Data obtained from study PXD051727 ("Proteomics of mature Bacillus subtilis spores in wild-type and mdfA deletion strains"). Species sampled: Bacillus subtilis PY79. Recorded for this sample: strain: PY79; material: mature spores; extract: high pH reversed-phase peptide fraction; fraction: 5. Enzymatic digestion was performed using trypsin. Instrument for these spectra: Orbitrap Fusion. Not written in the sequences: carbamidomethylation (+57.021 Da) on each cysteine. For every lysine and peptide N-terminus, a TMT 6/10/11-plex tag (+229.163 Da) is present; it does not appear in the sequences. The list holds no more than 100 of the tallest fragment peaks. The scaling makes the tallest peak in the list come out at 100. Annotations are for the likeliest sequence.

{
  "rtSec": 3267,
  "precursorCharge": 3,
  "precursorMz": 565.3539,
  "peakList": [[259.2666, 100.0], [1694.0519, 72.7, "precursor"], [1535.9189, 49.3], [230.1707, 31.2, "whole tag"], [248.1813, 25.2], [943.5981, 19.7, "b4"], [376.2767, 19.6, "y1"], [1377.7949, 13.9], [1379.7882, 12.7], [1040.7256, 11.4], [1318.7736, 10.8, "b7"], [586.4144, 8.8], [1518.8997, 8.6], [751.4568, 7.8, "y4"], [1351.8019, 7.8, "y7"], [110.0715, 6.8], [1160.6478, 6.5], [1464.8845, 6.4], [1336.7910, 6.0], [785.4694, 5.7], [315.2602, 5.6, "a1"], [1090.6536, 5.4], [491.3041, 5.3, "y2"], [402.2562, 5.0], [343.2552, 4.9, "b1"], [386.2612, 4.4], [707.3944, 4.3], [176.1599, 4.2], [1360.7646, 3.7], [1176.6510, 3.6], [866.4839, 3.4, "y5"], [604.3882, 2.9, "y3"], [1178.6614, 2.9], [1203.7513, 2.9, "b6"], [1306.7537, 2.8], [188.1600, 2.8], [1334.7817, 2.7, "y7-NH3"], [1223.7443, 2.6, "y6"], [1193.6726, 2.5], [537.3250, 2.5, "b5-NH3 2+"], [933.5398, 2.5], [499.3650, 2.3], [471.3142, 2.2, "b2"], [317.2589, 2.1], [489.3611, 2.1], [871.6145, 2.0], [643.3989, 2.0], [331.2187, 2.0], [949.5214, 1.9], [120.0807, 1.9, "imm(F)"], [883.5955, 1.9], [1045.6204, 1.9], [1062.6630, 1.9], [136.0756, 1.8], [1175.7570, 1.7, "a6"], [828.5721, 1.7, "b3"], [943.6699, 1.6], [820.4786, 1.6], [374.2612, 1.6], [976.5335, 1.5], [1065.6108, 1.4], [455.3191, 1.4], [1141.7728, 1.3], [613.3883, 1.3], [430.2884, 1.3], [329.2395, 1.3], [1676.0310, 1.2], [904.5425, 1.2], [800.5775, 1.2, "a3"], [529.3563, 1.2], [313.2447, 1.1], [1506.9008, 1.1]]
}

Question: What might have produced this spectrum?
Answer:
1. IQKDFIDK (very strong)